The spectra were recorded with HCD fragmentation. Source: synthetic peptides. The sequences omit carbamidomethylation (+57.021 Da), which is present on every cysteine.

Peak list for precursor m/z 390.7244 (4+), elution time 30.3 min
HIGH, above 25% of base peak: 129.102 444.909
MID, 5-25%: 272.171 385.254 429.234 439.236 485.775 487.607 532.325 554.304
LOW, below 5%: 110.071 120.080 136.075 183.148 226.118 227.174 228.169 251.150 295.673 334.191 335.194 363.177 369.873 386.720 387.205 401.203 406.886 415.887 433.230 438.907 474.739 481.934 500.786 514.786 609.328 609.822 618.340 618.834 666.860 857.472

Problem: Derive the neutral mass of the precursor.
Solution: First m/z − 1.00728, then × 4: 1558.868 Da.

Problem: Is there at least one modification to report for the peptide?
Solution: No, there is none to report.

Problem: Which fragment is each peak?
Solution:
110.071,immonium H
120.080,immonium F
226.118,internal PQ
228.169,b2
251.150,internal HI
272.171,y2
295.673,b5++
335.194,y5++
363.177,internal PQH
369.873,y9+++
385.254,y3
429.234,y7++
444.909,y11+++
485.775,y8++
487.607,y12+++
514.786,b9++
532.325,y4
554.304,y9++
609.328,y10-H2O++
609.822,y10-NH3++
618.340,y10++
666.860,y11++

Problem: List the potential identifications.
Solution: VKPQHISTHFLPR
Confidence in the match: very high, 99%

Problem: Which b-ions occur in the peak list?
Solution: b2, b5 and b9.